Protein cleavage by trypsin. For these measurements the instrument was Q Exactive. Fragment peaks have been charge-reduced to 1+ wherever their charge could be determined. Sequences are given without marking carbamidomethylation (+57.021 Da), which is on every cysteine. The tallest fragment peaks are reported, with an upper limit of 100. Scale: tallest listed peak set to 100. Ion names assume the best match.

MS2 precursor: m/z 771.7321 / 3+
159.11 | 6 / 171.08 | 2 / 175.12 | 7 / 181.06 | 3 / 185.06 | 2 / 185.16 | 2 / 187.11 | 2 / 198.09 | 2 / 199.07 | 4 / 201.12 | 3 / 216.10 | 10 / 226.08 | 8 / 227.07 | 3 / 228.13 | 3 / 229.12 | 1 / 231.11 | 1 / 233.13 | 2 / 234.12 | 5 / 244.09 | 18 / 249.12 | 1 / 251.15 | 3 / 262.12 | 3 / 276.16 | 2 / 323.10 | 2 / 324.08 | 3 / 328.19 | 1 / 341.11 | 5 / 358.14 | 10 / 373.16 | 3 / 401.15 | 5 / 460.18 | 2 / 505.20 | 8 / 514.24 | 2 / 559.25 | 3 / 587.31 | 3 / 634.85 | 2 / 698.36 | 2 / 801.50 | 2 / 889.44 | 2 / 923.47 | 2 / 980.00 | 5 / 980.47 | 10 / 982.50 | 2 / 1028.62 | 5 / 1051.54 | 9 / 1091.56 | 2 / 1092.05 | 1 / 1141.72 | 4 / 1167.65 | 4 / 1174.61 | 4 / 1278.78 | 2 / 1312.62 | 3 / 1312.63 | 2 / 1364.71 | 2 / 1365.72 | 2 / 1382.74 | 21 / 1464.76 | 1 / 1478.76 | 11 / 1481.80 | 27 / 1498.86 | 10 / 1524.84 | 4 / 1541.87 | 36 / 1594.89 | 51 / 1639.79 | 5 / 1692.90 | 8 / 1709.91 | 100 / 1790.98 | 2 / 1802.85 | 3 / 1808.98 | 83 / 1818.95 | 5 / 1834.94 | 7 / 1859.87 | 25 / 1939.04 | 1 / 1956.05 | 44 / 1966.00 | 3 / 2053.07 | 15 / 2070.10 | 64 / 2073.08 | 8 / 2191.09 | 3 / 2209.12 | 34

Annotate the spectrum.
mz,ion
175.12,y(1) +R
1167.65,y(10)
634.85,y(11)²⁺ +T
1382.74,y(12) +N
1481.80,y(13) +V
1594.89,y(14) +L
1709.91,y(15) +D
1808.98,y(16) +V
1956.05,y(17) +F
2070.10,y(18) +N
244.09,b(2) +NE
358.14,b(3) +N
505.20,b(4) +F
1365.72,y(12)-NH3
1692.90,y(15)-NH3
1790.98,y(16)-H2O
1939.04,y(17)-NH3
2053.07,y(18)-NH3
1091.56,y(19)-NH3²⁺
226.08,b(2)-H2O
227.07,b(2)-NH3
341.11,b(3)-NH3
216.10,a(2)
201.12,internal-TV
229.12,internal-DL
234.12,internal-NF-CO
262.12,internal-NF
328.19,internal-VDL

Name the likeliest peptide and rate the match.
NENFVDLVNTVTSTTLAYRR
Posterior probability: 99%